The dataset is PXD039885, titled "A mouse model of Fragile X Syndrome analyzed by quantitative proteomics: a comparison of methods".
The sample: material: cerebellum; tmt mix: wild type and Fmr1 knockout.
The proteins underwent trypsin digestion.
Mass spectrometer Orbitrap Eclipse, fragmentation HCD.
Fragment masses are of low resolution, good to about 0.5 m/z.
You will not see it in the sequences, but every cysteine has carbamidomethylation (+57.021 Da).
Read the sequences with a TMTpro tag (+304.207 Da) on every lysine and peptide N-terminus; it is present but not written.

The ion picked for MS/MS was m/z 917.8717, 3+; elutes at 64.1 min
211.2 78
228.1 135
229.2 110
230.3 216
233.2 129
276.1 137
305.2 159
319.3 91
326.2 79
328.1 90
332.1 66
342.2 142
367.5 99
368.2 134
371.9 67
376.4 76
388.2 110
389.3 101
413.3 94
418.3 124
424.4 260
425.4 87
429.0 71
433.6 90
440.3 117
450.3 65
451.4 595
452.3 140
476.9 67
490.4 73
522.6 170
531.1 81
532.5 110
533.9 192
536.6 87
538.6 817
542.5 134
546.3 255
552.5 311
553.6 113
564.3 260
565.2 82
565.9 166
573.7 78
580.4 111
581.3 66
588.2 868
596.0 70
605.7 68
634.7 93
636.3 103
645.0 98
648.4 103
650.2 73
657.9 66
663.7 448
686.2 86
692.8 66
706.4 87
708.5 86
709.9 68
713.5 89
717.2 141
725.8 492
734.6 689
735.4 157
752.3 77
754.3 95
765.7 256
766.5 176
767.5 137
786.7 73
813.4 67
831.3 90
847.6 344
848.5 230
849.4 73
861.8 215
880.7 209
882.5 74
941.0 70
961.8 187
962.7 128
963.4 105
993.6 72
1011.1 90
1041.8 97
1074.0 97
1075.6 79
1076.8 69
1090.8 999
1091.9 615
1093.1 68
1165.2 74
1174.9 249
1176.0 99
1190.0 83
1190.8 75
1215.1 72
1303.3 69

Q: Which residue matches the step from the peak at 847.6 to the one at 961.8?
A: The step is 114.2; asparagine (N) has residue mass 114.0 and matches it.

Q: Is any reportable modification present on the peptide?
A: No, nothing to report.

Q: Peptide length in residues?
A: It contains 21 residues.

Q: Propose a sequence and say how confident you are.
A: STAVALNNVQFLVPIDGGVTK
Probability: 0.99

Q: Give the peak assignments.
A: y1 +K (451.4); y2 +T (552.5); y4 +GV (708.5); y5 +G (765.7); y6 +D (880.7); y7 +I (993.6); y8 +P (1090.8); y9 +V (1190.0); b3 +STA (564.3); b4 +V (663.7); b5 +A (734.6); b6 +L (847.6); b7 +N (961.8); b8 +N (1075.6); b8 2+ (538.6); b9 +V (1174.9); b9 2+ (588.2); y11 2+ or b11 2+ (725.8); y1 isotope (452.3); y2 isotope (553.6); b3 isotope (565.2); b6 isotope (848.5); b7 isotope (962.7); y8 isotope (1091.9); b9 isotope (1176.0)

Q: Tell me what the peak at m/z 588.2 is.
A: The ion observed at m/z 588.2 is b9 2+. It represents the first 9 residues (STAVALNNV), charge 2+.

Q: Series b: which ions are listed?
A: b3, b4, b5, b6, b7, b8 and b9.

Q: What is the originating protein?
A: SH3-containing GRB2-like protein 3-interacting protein 1 (Sgip1, Q8VD37), residues 693 to 713.

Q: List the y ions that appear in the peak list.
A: y1, y2, y4, y5, y6, y7, y8 and y9.